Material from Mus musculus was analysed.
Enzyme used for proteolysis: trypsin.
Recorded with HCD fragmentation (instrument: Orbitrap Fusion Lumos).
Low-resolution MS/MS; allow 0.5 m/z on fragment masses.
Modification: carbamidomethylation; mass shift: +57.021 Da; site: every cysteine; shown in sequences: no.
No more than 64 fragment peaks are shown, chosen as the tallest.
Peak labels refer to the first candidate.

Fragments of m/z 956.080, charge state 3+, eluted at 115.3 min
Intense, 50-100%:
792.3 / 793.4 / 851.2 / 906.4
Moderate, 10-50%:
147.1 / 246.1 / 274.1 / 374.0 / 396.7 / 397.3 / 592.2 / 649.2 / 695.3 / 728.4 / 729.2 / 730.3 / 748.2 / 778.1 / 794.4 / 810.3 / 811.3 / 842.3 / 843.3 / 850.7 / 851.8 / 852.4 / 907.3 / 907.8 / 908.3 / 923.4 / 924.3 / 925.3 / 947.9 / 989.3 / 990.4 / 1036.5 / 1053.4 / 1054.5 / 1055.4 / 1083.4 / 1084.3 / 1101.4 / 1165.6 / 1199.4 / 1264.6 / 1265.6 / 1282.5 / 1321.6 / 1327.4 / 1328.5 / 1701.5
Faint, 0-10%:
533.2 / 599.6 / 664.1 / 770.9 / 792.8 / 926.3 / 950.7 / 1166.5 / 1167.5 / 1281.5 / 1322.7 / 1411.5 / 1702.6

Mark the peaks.
792.3  y6
906.4  y7
851.2  b15++
923.4  b9
1053.4  y8
907.3  y7 iso1
1054.5  y8 iso1
728.4  b13++
810.3  b8
924.3  b9 iso1
396.7  y6++ or b8-H2O++
1083.4  b10
907.8  b16++
1036.5  y8-NH3
147.1  y1
246.1  a2
274.1  b2
1327.4  b12
1328.5  b12 iso1
695.3  y5
1281.5  y10
664.1  b12++

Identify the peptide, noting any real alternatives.
CLEGHGGVLCDEEEDLFNPCQM(ox)IK (prob. 0.99)

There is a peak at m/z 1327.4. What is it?
The peak at m/z 1327.4 belongs to b12, i.e. the first 12 residues (CLEGHGGVLCDE), charge 1+.